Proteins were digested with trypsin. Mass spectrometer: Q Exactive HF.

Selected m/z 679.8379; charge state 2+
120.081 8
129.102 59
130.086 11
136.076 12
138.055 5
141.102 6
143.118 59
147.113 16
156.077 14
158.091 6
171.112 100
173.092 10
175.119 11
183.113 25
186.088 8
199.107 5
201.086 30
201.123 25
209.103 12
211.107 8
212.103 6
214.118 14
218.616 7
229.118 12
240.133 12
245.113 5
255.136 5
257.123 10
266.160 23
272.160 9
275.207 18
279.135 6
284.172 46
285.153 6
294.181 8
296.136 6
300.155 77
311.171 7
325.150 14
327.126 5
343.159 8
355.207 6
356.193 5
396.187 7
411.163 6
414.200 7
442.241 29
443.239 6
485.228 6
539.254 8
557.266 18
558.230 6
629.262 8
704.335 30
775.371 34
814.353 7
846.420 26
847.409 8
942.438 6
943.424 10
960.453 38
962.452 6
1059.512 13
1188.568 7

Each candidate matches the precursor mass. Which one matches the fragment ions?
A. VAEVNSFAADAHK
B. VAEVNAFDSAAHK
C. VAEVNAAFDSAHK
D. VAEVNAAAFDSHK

VAEVNAAFDSAHK (C). The b and y ion matches total 9 for A, 10 for B, 12 for C and 10 for D.

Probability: 0.99
What each peak is:
b2 171.112
b3 300.155
y1-18 129.102
a2 143.118
y2 284.172
y9 960.453
y7 775.371
y6 704.335
int AE 201.086
y4 442.241
int EV-28 201.123
y2-18 266.160
y5 557.266
y1 147.113
int EVN-18 325.150
int VN 214.118
y10 1059.512
int EV 229.118
int AH 209.103
y1-17 130.086
int NAA 257.123
int AE-28 173.092
y9-17 943.424
a3 272.160
int NA 186.088
y5-18 539.254
int EV-18 211.107
imm F 120.081
int EVN 343.159
int AEVN 414.200
y11 1188.568
y9-18 942.438
int VNA 285.153
int DSAH 411.163
int NA-28 158.091
y3 355.207
int SAH 296.136
int VNAA 356.193